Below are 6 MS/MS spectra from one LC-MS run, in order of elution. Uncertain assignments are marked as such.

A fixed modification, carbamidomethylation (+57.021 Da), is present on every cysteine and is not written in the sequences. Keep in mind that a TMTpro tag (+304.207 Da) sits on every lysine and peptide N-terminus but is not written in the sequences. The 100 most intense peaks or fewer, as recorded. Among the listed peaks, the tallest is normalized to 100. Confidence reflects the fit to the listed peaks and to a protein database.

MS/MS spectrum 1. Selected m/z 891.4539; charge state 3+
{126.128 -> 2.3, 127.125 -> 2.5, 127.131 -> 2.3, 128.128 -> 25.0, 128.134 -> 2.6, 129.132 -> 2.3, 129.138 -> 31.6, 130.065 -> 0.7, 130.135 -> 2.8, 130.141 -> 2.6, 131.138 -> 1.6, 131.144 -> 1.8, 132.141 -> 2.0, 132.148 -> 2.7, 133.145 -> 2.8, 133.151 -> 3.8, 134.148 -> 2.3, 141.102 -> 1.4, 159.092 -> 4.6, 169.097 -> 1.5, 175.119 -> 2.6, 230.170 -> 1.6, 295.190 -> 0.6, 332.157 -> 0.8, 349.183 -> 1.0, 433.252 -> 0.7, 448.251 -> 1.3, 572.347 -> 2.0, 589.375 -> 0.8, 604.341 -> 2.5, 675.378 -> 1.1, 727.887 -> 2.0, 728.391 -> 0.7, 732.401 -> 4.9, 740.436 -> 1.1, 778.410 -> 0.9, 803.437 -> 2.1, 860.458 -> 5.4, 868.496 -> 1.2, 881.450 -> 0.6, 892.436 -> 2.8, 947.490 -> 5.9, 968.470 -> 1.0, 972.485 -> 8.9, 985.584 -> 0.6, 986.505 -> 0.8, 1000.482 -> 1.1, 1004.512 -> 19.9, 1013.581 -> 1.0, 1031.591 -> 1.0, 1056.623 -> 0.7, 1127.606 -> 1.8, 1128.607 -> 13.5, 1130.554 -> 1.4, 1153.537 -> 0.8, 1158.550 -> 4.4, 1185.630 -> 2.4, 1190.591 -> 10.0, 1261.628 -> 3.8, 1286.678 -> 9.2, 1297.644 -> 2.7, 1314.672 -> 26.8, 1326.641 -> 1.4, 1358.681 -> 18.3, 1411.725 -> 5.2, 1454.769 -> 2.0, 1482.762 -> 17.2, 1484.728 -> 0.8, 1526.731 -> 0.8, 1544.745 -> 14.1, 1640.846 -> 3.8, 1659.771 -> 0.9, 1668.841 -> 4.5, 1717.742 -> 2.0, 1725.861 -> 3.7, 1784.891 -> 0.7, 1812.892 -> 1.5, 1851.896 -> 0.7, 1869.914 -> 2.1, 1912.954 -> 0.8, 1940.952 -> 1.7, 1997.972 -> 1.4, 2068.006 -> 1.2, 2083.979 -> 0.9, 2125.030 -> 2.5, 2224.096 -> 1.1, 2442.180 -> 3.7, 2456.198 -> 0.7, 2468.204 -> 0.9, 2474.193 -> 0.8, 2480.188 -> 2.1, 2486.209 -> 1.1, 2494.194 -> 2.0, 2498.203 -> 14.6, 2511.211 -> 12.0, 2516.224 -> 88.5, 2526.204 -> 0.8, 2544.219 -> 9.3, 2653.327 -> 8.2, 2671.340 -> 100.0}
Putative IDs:
- GARPAQQDGEPAWGSGAGAGVVSSR (99%)
PTMs: only the fixed ones; Elemental formula: C106[13C]7H179N35[15N]2O38; Monoisotopic mass: 2671.3387 Da; Precursor mass error: +0.4 ppm; Explained intensity: 52%; Bond coverage: 17 of 24; Species: Rattus norvegicus; Measured neutral mass: 2671.340 Da
Fragment annotation: 129.138 tag reporter, 1314.672 b10, 128.128 tag reporter, 1004.512 y12, 1358.681 y15, 1482.762 b12, 1544.745 y17, 1128.607 b8, 1190.591 y13, 1286.678 a10, 947.490 y11, 860.458 y10, 1411.725 b11, 732.401 y8, 159.092 imm W, 1668.841 b13, 133.151 tag reporter, 1640.846 a13, 1261.628 y14, 1725.861 b14, 133.145 tag reporter, 130.135 tag reporter, 132.148 tag reporter, 1297.644 b10-NH3, 128.134 tag reporter, 130.141 tag reporter, 175.119 y1, 127.125 tag reporter, 604.341 y6, 1185.630 b9, 134.148 tag reporter, 129.132 tag reporter, 126.128 tag reporter, 127.131 tag reporter, 803.437 y9, 1869.914 b16, 572.347 b3-NH3, 1454.769 a12, 132.141 tag reporter, 131.144 tag reporter, 1940.952 b17, 131.138 tag reporter, 169.097 internal PA, 1812.892 b15, 1997.972 b18, 141.102 internal PA-CO, 448.251 y4, 868.496 b6-NH3, 675.378 y7, 740.436 b5-NH3, 349.183 y3, 1013.581 b7, 2083.979 y22, 1659.771 y18, 986.505 y12-H2O, 589.375 b3, 1912.954 a17, 1526.731 y17-H2O, 332.157 y3-NH3, 1784.891 a15, 1851.896 b16-H2O, 295.190 b3++, 985.584 a7

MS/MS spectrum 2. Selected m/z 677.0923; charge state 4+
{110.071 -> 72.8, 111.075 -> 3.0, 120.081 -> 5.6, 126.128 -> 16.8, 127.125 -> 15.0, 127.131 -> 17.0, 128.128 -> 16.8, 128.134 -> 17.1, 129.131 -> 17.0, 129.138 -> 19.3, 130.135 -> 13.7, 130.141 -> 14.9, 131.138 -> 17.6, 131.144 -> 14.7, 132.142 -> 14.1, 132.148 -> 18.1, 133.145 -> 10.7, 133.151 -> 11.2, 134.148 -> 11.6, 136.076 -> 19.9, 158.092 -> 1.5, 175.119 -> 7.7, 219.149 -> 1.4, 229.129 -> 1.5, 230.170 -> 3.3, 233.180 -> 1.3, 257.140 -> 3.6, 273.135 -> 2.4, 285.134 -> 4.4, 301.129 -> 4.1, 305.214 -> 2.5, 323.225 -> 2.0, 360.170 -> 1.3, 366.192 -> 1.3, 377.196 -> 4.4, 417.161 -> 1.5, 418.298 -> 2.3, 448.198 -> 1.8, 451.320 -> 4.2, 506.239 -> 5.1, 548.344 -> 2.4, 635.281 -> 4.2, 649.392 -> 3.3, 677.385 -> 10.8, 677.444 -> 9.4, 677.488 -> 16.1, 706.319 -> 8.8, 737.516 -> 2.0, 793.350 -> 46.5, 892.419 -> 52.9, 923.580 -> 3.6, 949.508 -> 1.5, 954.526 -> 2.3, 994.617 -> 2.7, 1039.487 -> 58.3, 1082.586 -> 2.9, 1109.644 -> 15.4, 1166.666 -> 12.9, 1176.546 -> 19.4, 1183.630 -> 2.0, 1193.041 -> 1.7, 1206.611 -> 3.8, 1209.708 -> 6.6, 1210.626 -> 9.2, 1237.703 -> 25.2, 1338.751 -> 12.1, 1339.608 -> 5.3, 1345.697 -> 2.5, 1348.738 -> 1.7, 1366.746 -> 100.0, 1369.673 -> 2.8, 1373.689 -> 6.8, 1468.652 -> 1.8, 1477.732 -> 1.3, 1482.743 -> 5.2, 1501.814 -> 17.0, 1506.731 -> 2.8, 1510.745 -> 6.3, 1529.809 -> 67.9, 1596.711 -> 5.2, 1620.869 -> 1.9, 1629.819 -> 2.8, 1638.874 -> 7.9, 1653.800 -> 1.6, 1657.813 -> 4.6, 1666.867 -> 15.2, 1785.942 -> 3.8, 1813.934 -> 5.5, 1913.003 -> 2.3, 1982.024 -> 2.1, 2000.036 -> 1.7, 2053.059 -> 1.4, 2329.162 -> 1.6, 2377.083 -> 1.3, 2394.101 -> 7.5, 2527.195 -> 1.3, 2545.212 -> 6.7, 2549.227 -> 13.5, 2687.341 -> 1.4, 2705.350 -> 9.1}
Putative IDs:
- KGEADGAEYHFVSAEEMAR (99%)
PTMs: only the fixed ones; Elemental formula: C105[13C]14H183N27[15N]4O38S; Monoisotopic mass: 2704.3412 Da; Precursor mass error: -0.4 ppm; Explained intensity: 86%; Bond coverage: 16 of 18; Measured neutral mass: 2704.340 Da
Fragment annotation: 1366.746 b8, 110.071 imm H, 1529.809 b9, 1039.487 y9, 892.419 y8, 793.350 y7, 1237.703 b7, 136.076 imm Y, 1176.546 y10, 129.138 tag reporter, 132.148 tag reporter, 131.138 tag reporter, 128.134 tag reporter, 1501.814 a9, 127.131 tag reporter, 129.131 tag reporter, 128.128 tag reporter, 126.128 tag reporter, 1109.644 b5, 1666.867 b10, 127.125 tag reporter, 130.141 tag reporter, 131.144 tag reporter, 132.142 tag reporter, 130.135 tag reporter, 1166.666 b6, 1338.751 a8, 134.148 tag reporter, 133.151 tag reporter, 133.145 tag reporter, 2705.350 precursor, 706.319 y6, 1638.874 a10, 175.119 y1, 1209.708 a7, 120.081 imm F, 1813.934 b11, 1339.608 y11, 1596.711 y14, 506.239 y4, 285.134 internal HF, 377.196 y3, 635.281 y5, 301.129 internal YH, 1785.942 a11, 923.580 b3, 257.140 internal HF-CO, 111.075 imm H M+1, 994.617 b4, 305.214 intact tag, 273.135 internal YH-CO, 1913.003 b12, 1982.024 b13-H2O, 737.516 b1, 448.198 internal YHF, 1468.652 y12, 2000.036 b13, 1348.738 b8-H2O, 2329.162 b16, 417.161 internal SAEE, 229.129 y2-NH3, 158.092 y1-NH3, 2053.059 b14-H2O, 360.170 y3-NH3

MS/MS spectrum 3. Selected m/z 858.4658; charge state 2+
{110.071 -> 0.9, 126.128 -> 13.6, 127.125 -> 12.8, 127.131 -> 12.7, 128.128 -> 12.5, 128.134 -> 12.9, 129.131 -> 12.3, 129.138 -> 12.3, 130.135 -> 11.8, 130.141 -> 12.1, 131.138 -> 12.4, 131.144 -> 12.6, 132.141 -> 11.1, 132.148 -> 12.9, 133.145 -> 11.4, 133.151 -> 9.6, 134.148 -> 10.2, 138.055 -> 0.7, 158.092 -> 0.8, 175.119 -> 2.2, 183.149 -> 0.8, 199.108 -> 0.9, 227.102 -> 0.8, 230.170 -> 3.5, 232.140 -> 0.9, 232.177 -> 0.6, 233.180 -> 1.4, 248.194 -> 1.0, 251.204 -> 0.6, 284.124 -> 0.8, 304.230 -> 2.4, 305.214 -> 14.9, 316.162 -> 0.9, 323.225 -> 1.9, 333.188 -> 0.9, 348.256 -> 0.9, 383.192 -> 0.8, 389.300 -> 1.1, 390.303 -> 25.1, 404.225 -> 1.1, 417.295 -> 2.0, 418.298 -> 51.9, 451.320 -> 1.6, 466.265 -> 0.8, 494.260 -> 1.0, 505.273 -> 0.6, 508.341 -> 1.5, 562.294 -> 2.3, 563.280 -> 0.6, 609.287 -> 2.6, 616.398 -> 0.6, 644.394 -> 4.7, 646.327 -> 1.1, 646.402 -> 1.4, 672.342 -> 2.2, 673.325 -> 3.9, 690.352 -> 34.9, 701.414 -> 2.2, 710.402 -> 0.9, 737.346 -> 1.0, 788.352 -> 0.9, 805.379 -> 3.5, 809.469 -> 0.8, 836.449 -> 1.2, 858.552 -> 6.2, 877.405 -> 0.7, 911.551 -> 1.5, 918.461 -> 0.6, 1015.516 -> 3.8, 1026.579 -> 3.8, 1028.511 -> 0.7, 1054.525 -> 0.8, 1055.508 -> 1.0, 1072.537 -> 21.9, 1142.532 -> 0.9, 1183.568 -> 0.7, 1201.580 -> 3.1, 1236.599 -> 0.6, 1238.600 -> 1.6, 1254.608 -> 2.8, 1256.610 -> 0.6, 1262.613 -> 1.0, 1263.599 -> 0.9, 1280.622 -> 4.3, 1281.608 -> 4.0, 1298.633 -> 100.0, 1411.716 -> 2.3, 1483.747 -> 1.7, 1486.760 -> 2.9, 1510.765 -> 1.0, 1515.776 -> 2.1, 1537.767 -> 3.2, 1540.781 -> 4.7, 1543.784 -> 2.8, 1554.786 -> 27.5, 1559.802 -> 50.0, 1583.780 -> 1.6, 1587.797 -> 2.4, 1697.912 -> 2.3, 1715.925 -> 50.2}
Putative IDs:
- IPEGPIDQGTATGR (99%)
PTMs: only the fixed ones; Elemental formula: C67[13C]7H123N19[15N]2O25; Monoisotopic mass: 1714.9175 Da; Precursor mass error: -0.2 ppm; Explained intensity: 79%; Bond coverage: 13 of 13; Species: Rattus norvegicus; Measured neutral mass: 1714.917 Da
Fragment annotation: 1298.633 y13, 418.298 b1, 1715.925 precursor, 690.352 y7, 390.303 a1, 1072.537 y11, 305.214 intact tag, 126.128 tag reporter, 132.148 tag reporter, 128.134 tag reporter, 127.125 tag reporter, 127.131 tag reporter, 131.144 tag reporter, 128.128 tag reporter, 131.138 tag reporter, 129.131 tag reporter, 129.138 tag reporter, 130.141 tag reporter, 130.135 tag reporter, 133.145 tag reporter, 132.141 tag reporter, 134.148 tag reporter, 133.151 tag reporter, 644.394 b3, 1280.622 y13-H2O, 1281.608 y13-NH3, 673.325 y7-NH3, 1015.516 y10, 1026.579 b7, 805.379 y8, 1201.580 y12, 609.287 internal PEGPID, 562.294 y6, 175.119 y1, 701.414 b4, 672.342 y7-H2O, 911.551 b6, 404.225 y4, 1055.508 y11-NH3, 494.260 internal PEGPI, 788.352 y8-NH3, 316.162 y3-NH3, 232.140 y2, 333.188 y3, 199.108 internal PE-CO, 158.092 y1-NH3, 284.124 internal PEG, 227.102 internal PE, 383.192 internal GPID, 1054.525 y11-H2O, 1183.568 y12-H2O, 616.398 a3, 918.461 y9, 505.273 y5

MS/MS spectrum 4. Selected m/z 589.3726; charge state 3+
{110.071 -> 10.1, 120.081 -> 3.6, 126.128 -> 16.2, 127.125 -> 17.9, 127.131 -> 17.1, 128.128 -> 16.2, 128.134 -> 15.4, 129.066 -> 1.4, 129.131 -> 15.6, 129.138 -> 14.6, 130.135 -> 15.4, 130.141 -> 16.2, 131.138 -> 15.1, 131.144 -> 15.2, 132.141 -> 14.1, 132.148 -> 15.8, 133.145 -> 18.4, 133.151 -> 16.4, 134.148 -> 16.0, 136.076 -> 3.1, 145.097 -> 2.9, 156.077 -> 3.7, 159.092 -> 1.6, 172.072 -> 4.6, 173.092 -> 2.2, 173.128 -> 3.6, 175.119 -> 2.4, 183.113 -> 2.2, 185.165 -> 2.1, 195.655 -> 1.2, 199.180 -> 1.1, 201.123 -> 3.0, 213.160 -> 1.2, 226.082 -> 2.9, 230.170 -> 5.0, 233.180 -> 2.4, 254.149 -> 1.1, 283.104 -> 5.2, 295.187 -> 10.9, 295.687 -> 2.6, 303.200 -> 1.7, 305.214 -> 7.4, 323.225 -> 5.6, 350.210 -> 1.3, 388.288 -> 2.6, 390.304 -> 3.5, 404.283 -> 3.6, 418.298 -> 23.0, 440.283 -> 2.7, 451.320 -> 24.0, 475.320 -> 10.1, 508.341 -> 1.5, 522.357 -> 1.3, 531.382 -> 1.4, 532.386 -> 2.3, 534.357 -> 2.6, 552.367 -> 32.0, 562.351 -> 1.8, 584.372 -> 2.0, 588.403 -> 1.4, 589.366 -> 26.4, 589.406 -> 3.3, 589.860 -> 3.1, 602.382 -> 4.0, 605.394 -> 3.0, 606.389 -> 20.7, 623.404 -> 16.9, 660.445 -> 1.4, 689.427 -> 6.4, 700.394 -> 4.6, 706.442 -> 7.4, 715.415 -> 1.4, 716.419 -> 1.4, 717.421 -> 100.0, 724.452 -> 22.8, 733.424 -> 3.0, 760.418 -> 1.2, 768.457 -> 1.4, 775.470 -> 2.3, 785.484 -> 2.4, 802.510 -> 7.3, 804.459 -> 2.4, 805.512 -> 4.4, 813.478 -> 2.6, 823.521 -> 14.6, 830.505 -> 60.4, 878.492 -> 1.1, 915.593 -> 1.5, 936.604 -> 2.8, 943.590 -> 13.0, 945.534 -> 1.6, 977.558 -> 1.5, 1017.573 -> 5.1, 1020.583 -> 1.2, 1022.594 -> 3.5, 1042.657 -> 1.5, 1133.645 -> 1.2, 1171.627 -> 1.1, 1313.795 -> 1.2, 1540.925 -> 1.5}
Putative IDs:
- LGNQLIVTATK (99%)
PTMs: only the fixed ones; Elemental formula: C67[13C]14H142N16[15N]4O22; Monoisotopic mass: 1765.0959 Da; Precursor mass error: +0.1 ppm; Explained intensity: 78%; Bond coverage: 9 of 10; Species: Rattus norvegicus; Measured neutral mass: 1765.096 Da
Fragment annotation: 717.421 b4, 830.505 b5, 552.367 y2, 451.320 y1, 418.298 b1, 724.452 y4, 133.145 tag reporter, 127.125 tag reporter, 127.131 tag reporter, 623.404 y3, 133.151 tag reporter, 128.128 tag reporter, 126.128 tag reporter, 130.141 tag reporter, 134.148 tag reporter, 132.148 tag reporter, 129.131 tag reporter, 128.134 tag reporter, 130.135 tag reporter, 131.144 tag reporter, 131.138 tag reporter, 129.138 tag reporter, 823.521 y5, 132.141 tag reporter, 943.590 b6, 475.320 b2, 706.442 y4-H2O, 305.214 intact tag, 802.510 a5, 689.427 a4, 172.072 internal GN, 700.394 b4-NH3, 805.512 y5-H2O, 173.128 internal VT-CO, 390.304 a1, 605.394 y3-H2O, 201.123 internal VT, 145.097 internal TA-CO, 936.604 y6, 534.357 y2-H2O, 813.478 b5-NH3, 173.092 internal TA, 183.113 internal VT-H2O, 185.165 internal IV-CO, 303.200 y3-H2O++, 1042.657 b7, 915.593 a6, 213.160 internal IV

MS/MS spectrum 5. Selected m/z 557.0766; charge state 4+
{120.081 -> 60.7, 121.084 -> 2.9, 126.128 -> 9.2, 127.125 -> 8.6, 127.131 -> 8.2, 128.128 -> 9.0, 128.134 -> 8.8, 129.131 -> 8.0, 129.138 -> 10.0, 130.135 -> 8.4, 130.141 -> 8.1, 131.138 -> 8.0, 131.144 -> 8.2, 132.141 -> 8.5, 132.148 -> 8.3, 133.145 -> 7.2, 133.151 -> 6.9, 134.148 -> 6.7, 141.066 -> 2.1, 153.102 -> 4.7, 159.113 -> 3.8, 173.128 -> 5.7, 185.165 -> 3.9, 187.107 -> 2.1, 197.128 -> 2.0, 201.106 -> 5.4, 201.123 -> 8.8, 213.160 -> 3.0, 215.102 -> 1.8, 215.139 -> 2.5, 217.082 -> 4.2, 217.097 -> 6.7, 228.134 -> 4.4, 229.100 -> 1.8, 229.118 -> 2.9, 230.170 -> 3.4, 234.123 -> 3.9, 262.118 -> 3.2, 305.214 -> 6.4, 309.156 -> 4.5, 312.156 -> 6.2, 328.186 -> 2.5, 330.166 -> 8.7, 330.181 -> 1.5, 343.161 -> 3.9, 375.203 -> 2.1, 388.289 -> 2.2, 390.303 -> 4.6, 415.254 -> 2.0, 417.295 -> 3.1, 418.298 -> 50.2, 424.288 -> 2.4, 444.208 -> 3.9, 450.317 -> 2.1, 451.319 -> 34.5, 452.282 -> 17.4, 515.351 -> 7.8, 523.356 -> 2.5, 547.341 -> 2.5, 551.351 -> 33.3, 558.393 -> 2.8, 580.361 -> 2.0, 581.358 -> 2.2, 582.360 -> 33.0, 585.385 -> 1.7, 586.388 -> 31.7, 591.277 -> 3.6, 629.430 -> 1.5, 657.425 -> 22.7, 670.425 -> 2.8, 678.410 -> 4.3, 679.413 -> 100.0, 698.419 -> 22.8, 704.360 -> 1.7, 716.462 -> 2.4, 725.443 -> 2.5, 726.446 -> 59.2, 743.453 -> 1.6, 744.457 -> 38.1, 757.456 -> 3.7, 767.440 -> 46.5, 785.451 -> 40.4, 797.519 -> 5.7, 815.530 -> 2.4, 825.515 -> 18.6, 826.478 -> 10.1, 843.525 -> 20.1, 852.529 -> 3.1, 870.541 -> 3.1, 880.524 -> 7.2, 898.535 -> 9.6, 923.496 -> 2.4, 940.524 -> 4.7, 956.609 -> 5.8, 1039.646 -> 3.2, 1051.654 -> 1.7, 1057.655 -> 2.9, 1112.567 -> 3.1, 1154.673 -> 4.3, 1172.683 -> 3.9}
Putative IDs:
- LPAASVLTDINFPMK (99%)
PTMs: only the fixed ones; Elemental formula: C90[13C]14H171N19[15N]4O27S; Monoisotopic mass: 2224.2787 Da; Precursor mass error: -0.6 ppm; Explained intensity: 73%; Bond coverage: 14 of 14; Species: Rattus norvegicus; Measured neutral mass: 2224.277 Da
Fragment annotation: 679.413 y3, 120.081 imm F, 726.446 b5-H2O, 418.298 b1, 744.457 b5, 451.319 y1, 582.360 y2, 586.388 b3, 657.425 b4, 843.525 b6, 825.515 b6-H2O, 826.478 y4, 129.138 tag reporter, 126.128 tag reporter, 128.128 tag reporter, 128.134 tag reporter, 201.123 internal DI-CO, 330.166 internal LTD, 127.125 tag reporter, 132.141 tag reporter, 130.135 tag reporter, 132.148 tag reporter, 127.131 tag reporter, 131.144 tag reporter, 130.141 tag reporter, 131.138 tag reporter, 129.131 tag reporter, 515.351 b2, 133.145 tag reporter, 133.151 tag reporter, 134.148 tag reporter, 305.214 intact tag, 312.156 internal LTD-H2O, 956.609 b7, 201.106 internal PM-CO, 940.524 y5, 390.303 a1, 228.134 internal IN, 1154.673 b9-H2O, 217.082 internal TD, 343.161 internal DIN, 185.165 internal VL-CO, 444.208 internal TDIN, 234.123 internal NF-CO, 1172.683 b9, 159.113 internal SV-CO, 262.118 internal NF, 1039.646 b8-H2O, 213.160 internal VL, 229.118 internal DI, 121.084 imm F M+1, 1057.655 b8, 215.139 internal LT, 923.496 y5-NH3, 815.530 a6, 716.462 a5, 375.203 internal INF, 187.107 internal SV, 197.128 internal LT-H2O, 229.100 internal PM, 629.430 a4

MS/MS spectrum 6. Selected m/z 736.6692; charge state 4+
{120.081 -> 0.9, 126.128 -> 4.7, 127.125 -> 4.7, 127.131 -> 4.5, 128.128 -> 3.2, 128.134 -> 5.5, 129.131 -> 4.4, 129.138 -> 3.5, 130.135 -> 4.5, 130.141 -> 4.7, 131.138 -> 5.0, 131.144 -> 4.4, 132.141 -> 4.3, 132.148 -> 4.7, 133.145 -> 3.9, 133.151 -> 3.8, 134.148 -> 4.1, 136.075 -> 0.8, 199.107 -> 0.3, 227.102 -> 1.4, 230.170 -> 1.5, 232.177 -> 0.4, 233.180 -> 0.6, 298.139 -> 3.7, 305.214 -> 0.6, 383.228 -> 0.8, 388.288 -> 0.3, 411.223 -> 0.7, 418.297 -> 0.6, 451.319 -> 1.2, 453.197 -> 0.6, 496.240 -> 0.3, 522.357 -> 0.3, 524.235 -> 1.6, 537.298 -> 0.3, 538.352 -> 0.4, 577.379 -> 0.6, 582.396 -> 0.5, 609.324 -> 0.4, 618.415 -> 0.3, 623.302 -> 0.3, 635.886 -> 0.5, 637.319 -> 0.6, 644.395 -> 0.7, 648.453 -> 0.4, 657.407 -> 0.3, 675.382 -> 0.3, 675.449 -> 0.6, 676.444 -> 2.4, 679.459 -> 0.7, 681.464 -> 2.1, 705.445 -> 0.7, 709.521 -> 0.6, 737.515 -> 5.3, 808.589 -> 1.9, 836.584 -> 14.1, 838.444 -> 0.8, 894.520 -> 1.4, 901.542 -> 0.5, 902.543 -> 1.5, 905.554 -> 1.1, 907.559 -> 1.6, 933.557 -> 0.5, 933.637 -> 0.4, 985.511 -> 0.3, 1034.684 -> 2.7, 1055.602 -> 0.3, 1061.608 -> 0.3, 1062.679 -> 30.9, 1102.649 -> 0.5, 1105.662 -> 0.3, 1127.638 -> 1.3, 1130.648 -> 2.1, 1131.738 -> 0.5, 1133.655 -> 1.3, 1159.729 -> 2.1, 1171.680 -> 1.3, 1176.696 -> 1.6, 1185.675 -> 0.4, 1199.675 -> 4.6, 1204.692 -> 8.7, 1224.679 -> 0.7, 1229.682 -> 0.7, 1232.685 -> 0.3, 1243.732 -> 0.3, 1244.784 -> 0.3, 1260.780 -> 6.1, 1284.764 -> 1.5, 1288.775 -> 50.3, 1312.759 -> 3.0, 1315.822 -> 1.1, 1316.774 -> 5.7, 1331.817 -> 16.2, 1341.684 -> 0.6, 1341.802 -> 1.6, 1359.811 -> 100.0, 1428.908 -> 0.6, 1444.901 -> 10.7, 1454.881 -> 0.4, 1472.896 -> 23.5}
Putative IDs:
- VLTSLDQYLELVGNSLPGTTSK (60%)
Measured neutral mass: 2942.648 Da
Fragment annotation: 128.134 tag reporter, 131.138 tag reporter, 127.125 tag reporter, 132.148 tag reporter, 130.141 tag reporter, 126.128 tag reporter, 127.131 tag reporter, 130.135 tag reporter, 131.144 tag reporter, 129.131 tag reporter, 132.141 tag reporter, 134.148 tag reporter, 133.145 tag reporter, 133.151 tag reporter, 129.138 tag reporter, 128.128 tag reporter, 894.520 y6, 451.319 y1, 136.075 imm Y, 1224.679 b8, 705.445 b4, 305.214 intact tag, 933.557 b6, 538.352 y2, 1061.608 b7, 618.415 b3

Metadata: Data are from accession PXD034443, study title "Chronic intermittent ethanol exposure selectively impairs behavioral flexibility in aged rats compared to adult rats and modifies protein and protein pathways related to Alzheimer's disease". Biological source: Rattus norvegicus. Recorded for this sample: material: hippocampus; time: young adult (8 weeks old at start); tmt mix: ethanol gavage and water gavage rats; fraction: 18. Peptides were produced with trypsin as the protease. Spectra were acquired on Q Exactive HF.